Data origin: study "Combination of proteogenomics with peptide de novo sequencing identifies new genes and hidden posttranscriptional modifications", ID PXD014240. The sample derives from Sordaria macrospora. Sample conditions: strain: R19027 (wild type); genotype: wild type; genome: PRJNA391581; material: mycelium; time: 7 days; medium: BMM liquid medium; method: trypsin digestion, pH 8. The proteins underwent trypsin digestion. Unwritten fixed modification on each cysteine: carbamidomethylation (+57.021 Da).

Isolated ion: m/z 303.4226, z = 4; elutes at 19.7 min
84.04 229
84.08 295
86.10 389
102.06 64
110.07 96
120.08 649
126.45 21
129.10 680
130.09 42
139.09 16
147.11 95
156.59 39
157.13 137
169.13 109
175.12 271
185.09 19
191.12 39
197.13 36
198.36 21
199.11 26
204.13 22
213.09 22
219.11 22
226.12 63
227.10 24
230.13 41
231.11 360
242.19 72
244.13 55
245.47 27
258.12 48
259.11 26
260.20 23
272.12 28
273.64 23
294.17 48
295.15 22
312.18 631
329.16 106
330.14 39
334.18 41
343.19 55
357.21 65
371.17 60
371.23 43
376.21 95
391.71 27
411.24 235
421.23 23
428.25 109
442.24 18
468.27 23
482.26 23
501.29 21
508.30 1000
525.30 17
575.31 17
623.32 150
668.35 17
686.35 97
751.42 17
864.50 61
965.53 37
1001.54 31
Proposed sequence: QFALKDPVHR (confidence 0.99)
Mods: none; Formula: C55H87N17O14; Monoisotopic mass: 1209.6618 Da; Bonds covered: 8 of 9; Residues whose order the peaks leave open: Q1-F2
Fragment ions: y1+ 175.12 | y2+ 312.18 | y2++ 156.59 | y3+ 411.24 | y4+ 508.30 | y5+ 623.32 | y6+ 751.42 | y6++ 376.21 | y7+ 864.50 | y8++ 468.27 | y2-H2O+ 294.17 | y2-NH3+ 295.15 | b2-H2O+ 258.12 | b2-NH3+ 259.11 | b3-H2O+ 329.16 | b3-NH3+ 330.14 | b4-H2O+ 442.24 | b6-NH3+ 686.35 | b6-H2O++ 343.19 | b7-H2O++ 391.71 | int. PV-CO 169.13 | int. DP-CO 185.09 | int. FA-CO 191.12 | int. PV 197.13 | int. DP 213.09 | int. FA 219.11 | int. LK 242.19 | int. KD 244.13 | int. LKD 357.21 | int. ALKD 428.25 | imm. Q-NH3 84.04 | imm. K-NH3 84.08 | imm. L/I 86.10 | imm. H 110.07 | imm. F 120.08